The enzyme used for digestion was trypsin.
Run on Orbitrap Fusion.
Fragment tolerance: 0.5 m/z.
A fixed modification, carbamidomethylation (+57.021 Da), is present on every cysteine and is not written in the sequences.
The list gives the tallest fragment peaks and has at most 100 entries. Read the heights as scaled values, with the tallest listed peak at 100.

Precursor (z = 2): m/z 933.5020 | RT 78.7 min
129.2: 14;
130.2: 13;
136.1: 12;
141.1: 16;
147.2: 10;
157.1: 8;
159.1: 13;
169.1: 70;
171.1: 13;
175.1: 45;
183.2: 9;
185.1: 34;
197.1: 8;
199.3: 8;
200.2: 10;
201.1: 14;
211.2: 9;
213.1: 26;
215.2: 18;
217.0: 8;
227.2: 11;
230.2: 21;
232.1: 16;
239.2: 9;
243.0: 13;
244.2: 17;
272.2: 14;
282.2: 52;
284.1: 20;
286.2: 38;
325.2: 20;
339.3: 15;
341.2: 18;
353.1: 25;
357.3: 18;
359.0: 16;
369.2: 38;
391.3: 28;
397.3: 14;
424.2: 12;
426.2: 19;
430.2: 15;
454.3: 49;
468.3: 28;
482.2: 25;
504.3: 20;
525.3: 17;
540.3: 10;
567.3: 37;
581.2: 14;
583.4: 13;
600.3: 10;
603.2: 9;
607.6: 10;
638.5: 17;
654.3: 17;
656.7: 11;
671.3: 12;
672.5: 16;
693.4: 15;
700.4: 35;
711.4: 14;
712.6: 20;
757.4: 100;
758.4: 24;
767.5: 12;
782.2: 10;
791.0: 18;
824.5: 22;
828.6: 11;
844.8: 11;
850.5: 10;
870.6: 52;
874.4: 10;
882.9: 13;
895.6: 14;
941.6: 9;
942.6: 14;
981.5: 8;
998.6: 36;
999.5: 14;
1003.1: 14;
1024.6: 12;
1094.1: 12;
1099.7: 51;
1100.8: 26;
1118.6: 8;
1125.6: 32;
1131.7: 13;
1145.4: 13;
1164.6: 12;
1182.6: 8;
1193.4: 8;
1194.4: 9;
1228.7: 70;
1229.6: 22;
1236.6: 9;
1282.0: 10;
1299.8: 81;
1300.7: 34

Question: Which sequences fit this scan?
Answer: IGDPALAETQLGPVISER
Reliability: 99%
Not ruled out: none close

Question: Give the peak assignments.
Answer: y1 = 175.1 | y3 = 391.3 | y4 = 504.3 | y6 = 700.4 | y7 = 757.4 | y8 = 870.6 | y9 = 998.6 | y10 = 1099.7 | y11 = 1228.7 | y12 = 1299.8 | y15²⁺ = 791.0 | b2 = 171.1 | b3 = 286.2 | b5 = 454.3 | b6 = 567.3 | b7 = 638.5 | b8 = 767.5 | y1-H2O = 157.1 | b9-H2O = 850.5 | a5 = 426.2 | y7 iso1 = 758.4 | y9 iso1 = 999.5 | y10 iso1 = 1100.8 | y11 iso1 = 1229.6 | y12 iso1 = 1300.7

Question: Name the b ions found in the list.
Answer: b2, b3, b5, b6, b7 and b8.

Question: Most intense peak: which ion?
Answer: The signal at m/z 757.4 is annotated y7: the last 7 residues (GPVISER), charge 1+.

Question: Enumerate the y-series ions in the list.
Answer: y1, y3, y4, y6, y7, y8, y9, y10, y11, y12 and y15.